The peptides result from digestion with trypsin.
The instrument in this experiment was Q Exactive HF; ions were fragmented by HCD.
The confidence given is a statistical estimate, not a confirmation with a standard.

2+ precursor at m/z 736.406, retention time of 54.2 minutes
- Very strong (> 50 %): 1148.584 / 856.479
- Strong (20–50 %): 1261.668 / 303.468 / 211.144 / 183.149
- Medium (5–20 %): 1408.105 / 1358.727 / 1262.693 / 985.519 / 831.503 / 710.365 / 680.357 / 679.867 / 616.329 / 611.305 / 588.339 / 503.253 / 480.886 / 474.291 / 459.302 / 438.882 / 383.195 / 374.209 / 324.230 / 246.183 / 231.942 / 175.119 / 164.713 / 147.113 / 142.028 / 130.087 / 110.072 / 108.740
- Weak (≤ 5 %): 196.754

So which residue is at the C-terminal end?
Lysine, written K.

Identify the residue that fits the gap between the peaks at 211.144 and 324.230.
Observed 113.086, residue mass 113.084, matched to leucine or isoleucine (L/I).

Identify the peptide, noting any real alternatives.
{"LPIYEPGLDEVVK": "99%"}

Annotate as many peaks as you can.
130.087 is y1-NH3, 147.113 is y1, 183.149 is a2, 211.144 is b2, 246.183 is y2, 324.230 is b3, 374.209 is int. PIY, 383.195 is int. PGLD, 474.291 is y4, 503.253 is int. PIYE, 588.339 is a5, 611.305 is int. PGLDEV, 616.329 is b5, 679.867 is y12++, 856.479 is y8, 985.519 is y9, 1148.584 is y10, 1261.668 is y11, 1358.727 is y12

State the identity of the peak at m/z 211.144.
m/z 211.144 is b2: the first 2 residues (LP), charge 1+.